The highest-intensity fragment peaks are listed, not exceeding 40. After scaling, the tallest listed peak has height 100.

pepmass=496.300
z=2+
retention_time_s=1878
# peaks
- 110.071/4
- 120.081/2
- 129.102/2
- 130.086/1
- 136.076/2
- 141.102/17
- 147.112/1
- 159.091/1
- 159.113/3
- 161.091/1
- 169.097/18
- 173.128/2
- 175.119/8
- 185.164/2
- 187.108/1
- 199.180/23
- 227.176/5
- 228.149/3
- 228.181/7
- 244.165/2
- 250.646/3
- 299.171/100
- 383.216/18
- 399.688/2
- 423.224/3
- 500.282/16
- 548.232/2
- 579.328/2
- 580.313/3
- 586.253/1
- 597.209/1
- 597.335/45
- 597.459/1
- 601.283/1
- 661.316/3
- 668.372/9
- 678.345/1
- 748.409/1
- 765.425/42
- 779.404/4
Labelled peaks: {"175.119": "y1+ +R", "500.282": "y4+ +PLD", "250.646": "y4++", "597.335": "y5+ +P", "299.171": "y5++", "668.372": "y6+ +A", "765.425": "y7+ +P", "383.216": "y7++", "227.176": "b2+ +LI", "579.328": "y5-H2O+", "580.313": "y5-NH3+", "199.180": "a2+", "141.102": "internal PA-CO", "169.097": "internal PA", "423.224": "internal PPLD"}
Call: LIPAPPLDR
Estimated confidence: 99%
Modifications: none | Explained intensity: 86% | Neutral mass: 990.585 Da

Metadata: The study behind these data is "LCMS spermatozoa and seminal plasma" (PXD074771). Source organism: Equus caballus. Sample details: material: spermatozoa (semen pellet). The sample was digested using trypsin. Precursors were fragmented using HCD; instrument: Q Exactive HF.